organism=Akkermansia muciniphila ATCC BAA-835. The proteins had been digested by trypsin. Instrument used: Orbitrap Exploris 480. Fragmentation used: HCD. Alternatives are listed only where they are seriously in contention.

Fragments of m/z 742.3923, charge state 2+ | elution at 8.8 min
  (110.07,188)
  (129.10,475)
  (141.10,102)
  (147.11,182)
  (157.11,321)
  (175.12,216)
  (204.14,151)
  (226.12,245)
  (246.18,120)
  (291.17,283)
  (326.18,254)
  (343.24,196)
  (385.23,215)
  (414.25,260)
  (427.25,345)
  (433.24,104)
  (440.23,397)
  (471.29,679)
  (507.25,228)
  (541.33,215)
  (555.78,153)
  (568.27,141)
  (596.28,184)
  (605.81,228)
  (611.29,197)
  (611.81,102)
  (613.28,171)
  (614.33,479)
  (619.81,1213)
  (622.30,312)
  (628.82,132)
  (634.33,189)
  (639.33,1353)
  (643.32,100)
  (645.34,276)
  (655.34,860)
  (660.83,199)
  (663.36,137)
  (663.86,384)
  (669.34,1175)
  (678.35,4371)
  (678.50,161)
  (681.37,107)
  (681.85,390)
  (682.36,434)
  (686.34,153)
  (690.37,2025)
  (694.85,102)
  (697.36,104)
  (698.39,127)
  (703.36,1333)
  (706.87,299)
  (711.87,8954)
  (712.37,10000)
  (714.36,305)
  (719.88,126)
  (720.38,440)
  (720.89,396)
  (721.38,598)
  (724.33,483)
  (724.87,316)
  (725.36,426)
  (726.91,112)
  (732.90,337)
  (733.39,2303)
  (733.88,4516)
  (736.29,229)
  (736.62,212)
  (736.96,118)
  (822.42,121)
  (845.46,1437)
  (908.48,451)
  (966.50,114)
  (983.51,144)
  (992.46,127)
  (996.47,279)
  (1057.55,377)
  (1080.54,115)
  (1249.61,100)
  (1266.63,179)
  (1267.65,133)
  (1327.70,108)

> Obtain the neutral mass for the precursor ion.
Neutral mass = 2 × (m/z − 1.00728) = 1482.770 Da.

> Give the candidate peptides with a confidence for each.
RNRPDTVC[Propionamide]PQVK
Match confidence: very likely
Other candidates: -

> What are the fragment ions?
147.11 -> y1 +K, 246.18 -> y2 +V, 471.29 -> y4 +PQ, 645.34 -> y5 +C[Propionamide], 845.46 -> y7 +TV, 1057.55 -> y9 +PD, 1327.70 -> y11 +NR, 427.25 -> b3 +RNR, 639.33 -> b5 +PD, 507.25 -> b8++ +TVC[Propionamide], 555.78 -> b9++ +P, 619.81 -> b10++ +Q, 669.34 -> b11++ +V, 129.10 -> y1-H2O, 655.34 -> y11-H2O++, 622.30 -> b5-NH3, 822.42 -> b7-NH3, 996.47 -> b8-NH3, 611.29 -> b10-NH3++, 660.83 -> b11-NH3++, 733.39 -> prec-H2O++, 733.88 -> prec-NH3++

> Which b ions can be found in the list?
b3, b5, b8, b9, b10 and b11.

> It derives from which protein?
Branched-chain-amino-acid aminotransferase (ilvE, B2UQ25), residues 138 to 149.

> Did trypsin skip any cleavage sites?
The missed-cleavage count is 1, with no cut after R1.

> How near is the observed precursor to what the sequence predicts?
Calculation gives m/z 742.3935, hence an error of -1.7 ppm.